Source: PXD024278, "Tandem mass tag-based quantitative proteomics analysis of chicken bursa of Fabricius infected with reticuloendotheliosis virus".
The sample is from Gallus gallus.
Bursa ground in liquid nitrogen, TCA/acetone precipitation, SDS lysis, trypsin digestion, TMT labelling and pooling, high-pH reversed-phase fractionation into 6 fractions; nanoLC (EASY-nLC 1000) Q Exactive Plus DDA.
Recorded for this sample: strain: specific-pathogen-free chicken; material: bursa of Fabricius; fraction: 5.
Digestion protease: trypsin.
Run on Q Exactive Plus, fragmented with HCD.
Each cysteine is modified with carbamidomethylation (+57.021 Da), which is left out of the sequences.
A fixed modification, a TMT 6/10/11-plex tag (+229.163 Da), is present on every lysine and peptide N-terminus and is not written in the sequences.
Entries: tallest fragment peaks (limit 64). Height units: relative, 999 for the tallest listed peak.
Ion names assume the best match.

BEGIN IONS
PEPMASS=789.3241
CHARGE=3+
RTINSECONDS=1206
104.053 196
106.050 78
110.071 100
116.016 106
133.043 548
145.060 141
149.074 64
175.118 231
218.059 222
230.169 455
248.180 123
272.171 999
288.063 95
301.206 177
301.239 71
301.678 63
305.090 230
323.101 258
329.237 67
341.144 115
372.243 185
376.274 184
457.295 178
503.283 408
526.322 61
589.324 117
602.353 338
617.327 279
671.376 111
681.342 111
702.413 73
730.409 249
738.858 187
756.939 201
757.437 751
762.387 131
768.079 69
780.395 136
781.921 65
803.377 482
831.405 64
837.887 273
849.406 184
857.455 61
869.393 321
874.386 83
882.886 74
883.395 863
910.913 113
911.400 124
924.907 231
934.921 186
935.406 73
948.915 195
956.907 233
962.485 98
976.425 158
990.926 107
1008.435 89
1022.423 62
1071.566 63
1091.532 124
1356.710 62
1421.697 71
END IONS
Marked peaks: 106.050 -> y1 +S; 323.101 -> y3 +CG; 301.206 -> b1 +A; 372.243 -> b2 +A; 503.283 -> b3 +M; 602.353 -> b4 +V; 762.387 -> b5 +C; 849.406 -> b6 +S; 962.485 -> b7 +L; 1091.532 -> b8 +E; 681.342 -> b10^2 +NR; 738.858 -> b11^2 +D; 803.377 -> b12^2 +E; 883.395 -> b13^2 +C; 948.915 -> b14^2 +M; 1022.423 -> b15^2 +M[Oxidation]; 145.060 -> y2-H2O; 305.090 -> y3-H2O; 831.405 -> b6-H2O; 874.386 -> b13-H2O^2; 104.053 -> immonium M; 133.043 -> immonium C(cam); 230.169 -> cleaved tag
Leading candidate: AAMVCSLENRDECMM[Oxidation]CGS (55%); AAMVCSLENRDECM[Oxidation]MCGS (45%)
These differ only in where the modification sits.
Observed mass: 2364.950 Da